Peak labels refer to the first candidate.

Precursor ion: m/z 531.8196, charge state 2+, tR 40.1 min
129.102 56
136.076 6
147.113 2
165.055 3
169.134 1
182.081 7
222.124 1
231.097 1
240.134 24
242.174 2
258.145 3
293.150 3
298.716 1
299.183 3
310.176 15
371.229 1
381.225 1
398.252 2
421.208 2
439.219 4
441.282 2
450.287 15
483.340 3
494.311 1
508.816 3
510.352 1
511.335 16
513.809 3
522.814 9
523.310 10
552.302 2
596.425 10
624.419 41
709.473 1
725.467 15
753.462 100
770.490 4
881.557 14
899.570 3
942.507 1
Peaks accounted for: 182.08 = y1 +Y | 310.18 = y2 +K | 439.22 = y3 +E | 552.30 = y4 +I | 299.18 = b3 +AAR | 398.25 = b4 +V | 511.34 = b5 +I | 624.42 = b6 +I | 753.46 = b7 +E | 881.56 = b8 +K | 441.28 = b8 2+ | 293.15 = y2-NH3 | 421.21 = y3-H2O | 381.23 = b4-NH3 | 494.31 = b5-NH3 | 483.34 = a5 | 596.43 = a6 | 725.47 = a7 | 522.81 = p-H2O 2+ | 523.31 = p-NH3 2+ | 240.13 = internal-EK-H2O | 258.15 = internal-EK | 371.23 = internal-IEK | 136.08 = Y immonium
ID: AARVIIEKY
Estimated confidence: 99%
PTMs: none
Chemical formula: C49H83N13O13
Precursor error: +1.2 ppm
Intensity explained: 75%
Cleavages seen: 6 of 8
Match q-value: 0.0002
Protein match: Small ribosomal subunit protein eS17 (RPS17, P08708)
Position in protein: 12-20
Neutral mass: 1061.625 Da
Order not fixed by the main ion series: A1-R3

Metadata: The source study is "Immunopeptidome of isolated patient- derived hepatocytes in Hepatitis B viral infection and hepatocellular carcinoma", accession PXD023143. Organism: Homo sapiens. These peptides were analyzed without prior protease digestion. The instrument was Orbitrap Fusion Lumos, and the fragmentation method was HCD.